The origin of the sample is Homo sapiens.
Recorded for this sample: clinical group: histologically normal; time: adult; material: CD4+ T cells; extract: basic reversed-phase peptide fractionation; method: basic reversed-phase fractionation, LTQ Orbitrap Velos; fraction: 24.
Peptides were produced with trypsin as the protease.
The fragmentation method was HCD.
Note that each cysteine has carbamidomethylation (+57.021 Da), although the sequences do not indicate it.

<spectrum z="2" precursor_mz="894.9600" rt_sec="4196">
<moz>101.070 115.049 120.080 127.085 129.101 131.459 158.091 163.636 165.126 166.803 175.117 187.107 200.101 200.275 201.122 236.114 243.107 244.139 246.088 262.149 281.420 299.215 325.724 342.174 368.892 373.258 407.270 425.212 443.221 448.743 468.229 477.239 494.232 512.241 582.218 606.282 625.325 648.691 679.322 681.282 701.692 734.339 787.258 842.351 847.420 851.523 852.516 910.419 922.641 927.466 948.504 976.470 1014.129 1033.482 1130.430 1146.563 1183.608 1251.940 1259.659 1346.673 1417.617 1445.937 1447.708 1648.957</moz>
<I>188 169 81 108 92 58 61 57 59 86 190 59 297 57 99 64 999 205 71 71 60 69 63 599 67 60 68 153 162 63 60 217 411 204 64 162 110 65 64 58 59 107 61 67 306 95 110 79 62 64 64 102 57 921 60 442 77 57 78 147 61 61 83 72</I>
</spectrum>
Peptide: (carb)-AQVTSLLGELQESQSR
Match confidence: almost certain, 99%
Runners-up: none
PTMs: carbamylation on the N-terminus | Molecular formula: C73H125N23O29 | Calculated mass: 1787.9014 Da | Precursor error: +2.3 ppm | Bonds covered: 14 of 15 | Species: Homo sapiens | Residues whose order the peaks leave open: S13-Q14
Peak identities: Q immonium = 101.070; b1+ = 115.049; y1-NH3+ = 158.091; y1+ = 175.117; internal-VT = 201.122; b2+ = 243.107; y2-H2O+ = 244.139; y2+ = 262.149; b3+ = 342.174; b4-H2O+ = 425.212; b4+ = 443.221; y4+ = 477.239; b5-H2O+ = 512.241; y5+ = 606.282; b6-H2O+ = 625.325; y6+ = 734.339; y7+ = 847.420; y8+ = 976.470; y9+ = 1033.482; y10+ = 1146.563; y11+ = 1259.659; y12+ = 1346.673